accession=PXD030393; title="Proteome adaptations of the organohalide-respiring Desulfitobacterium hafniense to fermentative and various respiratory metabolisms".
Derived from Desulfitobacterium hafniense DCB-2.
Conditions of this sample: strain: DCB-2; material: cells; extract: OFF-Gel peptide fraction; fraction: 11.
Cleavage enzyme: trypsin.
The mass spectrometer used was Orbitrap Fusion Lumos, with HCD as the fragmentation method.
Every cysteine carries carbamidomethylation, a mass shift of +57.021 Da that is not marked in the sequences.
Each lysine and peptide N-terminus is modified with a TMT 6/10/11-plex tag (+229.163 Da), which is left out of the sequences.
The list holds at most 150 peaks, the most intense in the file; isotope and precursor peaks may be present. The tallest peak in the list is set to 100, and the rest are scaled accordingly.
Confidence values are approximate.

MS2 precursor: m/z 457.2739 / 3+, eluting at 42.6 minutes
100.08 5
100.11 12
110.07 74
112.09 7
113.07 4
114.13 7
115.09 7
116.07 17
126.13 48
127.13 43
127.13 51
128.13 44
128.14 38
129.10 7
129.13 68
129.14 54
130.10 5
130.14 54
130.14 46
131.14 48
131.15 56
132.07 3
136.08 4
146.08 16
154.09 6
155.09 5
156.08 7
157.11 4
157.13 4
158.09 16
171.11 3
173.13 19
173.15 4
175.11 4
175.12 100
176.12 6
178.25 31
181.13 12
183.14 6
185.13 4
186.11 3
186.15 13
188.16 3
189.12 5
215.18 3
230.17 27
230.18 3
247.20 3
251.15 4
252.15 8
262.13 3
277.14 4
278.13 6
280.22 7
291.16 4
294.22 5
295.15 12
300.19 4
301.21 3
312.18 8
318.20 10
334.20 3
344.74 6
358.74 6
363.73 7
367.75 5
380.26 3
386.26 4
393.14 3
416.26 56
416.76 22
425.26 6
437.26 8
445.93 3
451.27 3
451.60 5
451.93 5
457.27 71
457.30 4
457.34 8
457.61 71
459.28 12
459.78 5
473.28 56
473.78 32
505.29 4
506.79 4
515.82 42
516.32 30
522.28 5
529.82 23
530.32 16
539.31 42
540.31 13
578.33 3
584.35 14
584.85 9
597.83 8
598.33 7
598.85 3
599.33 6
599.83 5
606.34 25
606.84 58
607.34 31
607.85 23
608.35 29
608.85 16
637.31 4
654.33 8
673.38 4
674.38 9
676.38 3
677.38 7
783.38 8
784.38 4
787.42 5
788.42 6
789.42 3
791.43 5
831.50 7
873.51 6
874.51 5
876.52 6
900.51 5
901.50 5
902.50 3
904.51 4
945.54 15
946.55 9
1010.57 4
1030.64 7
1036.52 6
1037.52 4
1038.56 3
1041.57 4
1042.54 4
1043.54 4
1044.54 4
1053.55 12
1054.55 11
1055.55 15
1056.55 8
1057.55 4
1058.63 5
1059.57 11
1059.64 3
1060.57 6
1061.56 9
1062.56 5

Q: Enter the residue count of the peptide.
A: 7 residues long.

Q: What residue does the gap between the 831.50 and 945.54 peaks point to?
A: Gap: 114.04 | Match: asparagine (N) | Residue mass: 114.04

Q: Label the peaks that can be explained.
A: 175.12 [y1]; 110.07 [imm(H)]; 457.27 [parent(3+)]; 457.61 [parent(3+) iso1]; 129.13 [tag reporter]; 416.26 [b3(2+)]; 131.15 [tag reporter]; 473.28 [b4(2+)]; 129.14 [tag reporter]; 130.14 [tag reporter]; 127.13 [tag reporter]; 131.14 [tag reporter]; 126.13 [tag reporter]; 130.14 [tag reporter]; 128.13 [tag reporter]; 127.13 [tag reporter]; 539.31 [y4]; 128.14 [tag reporter]; 473.78 [b4(2+) iso1]; 230.17 [whole tag]; 529.82 [b5(2+)]; 416.76 [b3(2+) iso1]; 158.09 [y1-17]; 530.32 [b5(2+) iso1]; 945.54 [b4]; 540.31 [y4 iso1]; 295.15 [y2-17]; 946.55 [b4 iso1]; 312.18 [y2]; 654.33 [y5]; 783.38 [y6]; 112.09 [imm(R-17)]; 831.50 [b3]; 1030.64 [a5]; 358.74 [b2(2+)]; 425.26 [y3]; 176.12 [y1 iso1]; 451.93 [parent-17(3+) iso1]; 1058.63 [b5]; 522.28 [y4-17]; 451.60 [parent-17(3+)]; 294.22 [b1(2+)]; 251.15 [internal LH]; 157.11 [y1-18]; 784.38 [y6 iso1]; 637.31 [y5-17]; 1059.64 [b5 iso1]; 451.27 [parent-18(3+)]

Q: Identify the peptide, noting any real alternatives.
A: KEDNLHR
Certainty: 99%

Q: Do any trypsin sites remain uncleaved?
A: 1 altogether: after K1.

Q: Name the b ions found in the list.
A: b1, b2, b3, b4 and b5.

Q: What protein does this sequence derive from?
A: Ribonuclease Y (rny, Q24W62), residues 119 to 125.